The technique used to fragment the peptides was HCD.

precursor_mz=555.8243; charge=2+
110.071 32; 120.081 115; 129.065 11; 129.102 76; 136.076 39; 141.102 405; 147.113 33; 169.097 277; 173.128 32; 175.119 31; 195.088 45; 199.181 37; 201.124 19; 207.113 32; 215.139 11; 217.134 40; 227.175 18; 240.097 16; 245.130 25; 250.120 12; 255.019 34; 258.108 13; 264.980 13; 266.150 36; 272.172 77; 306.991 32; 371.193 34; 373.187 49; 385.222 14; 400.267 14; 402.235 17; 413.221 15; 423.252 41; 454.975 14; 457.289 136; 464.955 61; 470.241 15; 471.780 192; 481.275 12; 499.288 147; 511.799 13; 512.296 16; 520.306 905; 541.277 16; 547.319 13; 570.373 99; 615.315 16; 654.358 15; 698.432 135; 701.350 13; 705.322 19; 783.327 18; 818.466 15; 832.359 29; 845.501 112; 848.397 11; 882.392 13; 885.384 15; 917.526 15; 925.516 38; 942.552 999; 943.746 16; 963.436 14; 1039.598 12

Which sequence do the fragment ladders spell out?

For the precursor at m/z 555.8243 in charge state 2+, the neutral mass is 1109.634 Da.

The y-ion series, read from the C-terminus, with a start of 19.018 (water plus a proton):
y1 175.119: +156.101 = R
y2 272.172: +97.053 = P
y3 400.267: +128.095 = K
y4 457.289: +57.022 = G
y5 570.373: +113.084 = L/I
y6 698.432: +128.059 = Q
y7 845.501: +147.069 = F
y8 942.552: +97.051 = P
y9 1039.598: +97.046 = P
Final y -> MH+: 71.04 = A

Reading from the N-terminal end, the b series starts at a proton (1.007):
b2 169.097: +168.090 = perhaps A + P (order unknown)
b3 266.150: +97.053 = P
b4 413.221: +147.071 = F
b5 541.277: +128.056 = Q
b6 654.358: +113.081 = L/I

Peptide match APPFQLGKPR; calc. mass 1109.635 Da. The ladders do not distinguish L from I.

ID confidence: confident, 99%
Annotation: {"F immonium": 120.081, "a2": 141.102, "b2": 169.097, "y1": 175.119, "int. PF-28": 217.134, "int. PF": 245.130, "b3": 266.150, "y2": 272.172, "int. PFQ": 373.187, "a4": 385.222, "y3": 400.267, "b4": 413.221, "y7^2+": 423.252, "y4": 457.289, "int. PPFQ": 470.241, "y8^2+": 471.780, "y9^2+": 520.306, "b5": 541.277, "y5": 570.373, "b6": 654.358, "y6": 698.432, "y7": 845.501, "y8": 942.552, "y9": 1039.598}